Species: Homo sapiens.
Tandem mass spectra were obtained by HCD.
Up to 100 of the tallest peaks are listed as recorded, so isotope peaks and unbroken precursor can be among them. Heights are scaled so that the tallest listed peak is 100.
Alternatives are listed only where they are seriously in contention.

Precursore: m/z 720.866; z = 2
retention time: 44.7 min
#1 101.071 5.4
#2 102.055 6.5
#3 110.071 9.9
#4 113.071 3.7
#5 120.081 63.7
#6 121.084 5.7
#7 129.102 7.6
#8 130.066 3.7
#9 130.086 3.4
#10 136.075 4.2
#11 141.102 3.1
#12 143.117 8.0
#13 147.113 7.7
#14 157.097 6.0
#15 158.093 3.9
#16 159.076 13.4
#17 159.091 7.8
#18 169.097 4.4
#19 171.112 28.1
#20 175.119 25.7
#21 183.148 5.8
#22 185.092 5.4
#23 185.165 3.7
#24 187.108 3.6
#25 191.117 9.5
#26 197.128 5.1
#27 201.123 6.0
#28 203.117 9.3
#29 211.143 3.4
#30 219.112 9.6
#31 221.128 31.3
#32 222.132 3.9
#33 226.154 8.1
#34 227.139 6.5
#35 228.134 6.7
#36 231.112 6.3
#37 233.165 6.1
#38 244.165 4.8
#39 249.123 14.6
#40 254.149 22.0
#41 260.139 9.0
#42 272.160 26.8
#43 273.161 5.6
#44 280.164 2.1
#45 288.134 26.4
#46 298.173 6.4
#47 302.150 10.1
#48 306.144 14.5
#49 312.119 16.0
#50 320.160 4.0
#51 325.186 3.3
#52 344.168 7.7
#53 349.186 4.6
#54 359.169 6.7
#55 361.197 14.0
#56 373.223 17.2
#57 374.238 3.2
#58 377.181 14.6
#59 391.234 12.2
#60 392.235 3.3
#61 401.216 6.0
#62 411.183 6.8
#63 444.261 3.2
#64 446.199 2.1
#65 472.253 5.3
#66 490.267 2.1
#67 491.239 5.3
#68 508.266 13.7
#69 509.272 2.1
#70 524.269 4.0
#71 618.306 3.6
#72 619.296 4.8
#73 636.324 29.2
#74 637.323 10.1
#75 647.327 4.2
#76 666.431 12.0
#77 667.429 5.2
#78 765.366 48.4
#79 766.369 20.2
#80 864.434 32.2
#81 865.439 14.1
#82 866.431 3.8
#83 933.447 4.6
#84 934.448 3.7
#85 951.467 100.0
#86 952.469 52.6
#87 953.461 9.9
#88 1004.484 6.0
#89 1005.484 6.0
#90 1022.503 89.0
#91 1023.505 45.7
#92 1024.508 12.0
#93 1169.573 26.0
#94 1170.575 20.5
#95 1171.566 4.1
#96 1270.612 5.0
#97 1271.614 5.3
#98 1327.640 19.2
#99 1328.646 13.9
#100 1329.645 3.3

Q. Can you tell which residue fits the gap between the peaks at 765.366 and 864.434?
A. A residue mass of 99.068, that of valine (V), matches the observed gap of 99.068.

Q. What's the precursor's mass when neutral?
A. Subtract 1.00728 from the m/z and multiply the result by 2: 1439.717 Da.

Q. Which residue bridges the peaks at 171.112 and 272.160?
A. The match is threonine (T): gap 101.048, residue mass 101.048.

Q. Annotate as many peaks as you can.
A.
mz,ion
175.119,y1
361.197,y2
508.266,y3
636.324,y4
765.366,y5
864.434,y6
951.467,y7
1022.503,y8
1169.573,y9
1270.612,y10
1327.640,y11
171.112,b2
272.160,b3
490.267,b5
158.093,y1-NH3
344.168,y2-NH3
491.239,y3-NH3
619.296,y4-NH3
933.447,y7-H2O
1004.484,y8-H2O
254.149,b3-H2O
401.216,b4-H2O
472.253,b5-H2O
143.117,a2
244.165,a3
159.076,int(GT)
169.097,int(SV-H2O)
187.108,int(SV)
191.117,int(FA-CO)
219.112,int(FA)
221.128,int(TF-CO)
231.112,int(TF-H2O)
249.123,int(TF)
288.134,int(GTF-H2O)
302.150,int(TFA-H2O)
306.144,int(GTF)
320.160,int(TFA)
377.181,int(GTFA)
101.071,Q immonium
102.055,E immonium
120.081,F immonium
159.091,W immonium
121.084,F immonium isotope
222.132,int(TF-CO) isotope
273.161,b3 isotope
509.272,y3 isotope
637.323,y4 isotope
766.369,y5 isotope
865.439,y6 isotope
934.448,y7-H2O isotope
952.469,y7 isotope
1005.484,y8-H2O isotope
1023.505,y8 isotope
1024.508,y8 2nd isotope
1170.575,y9 isotope
1271.614,y10 isotope
1328.646,y11 isotope
1329.645,y11 2nd isotope

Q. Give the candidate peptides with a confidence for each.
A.
1. IGTFASVEQFWR 99%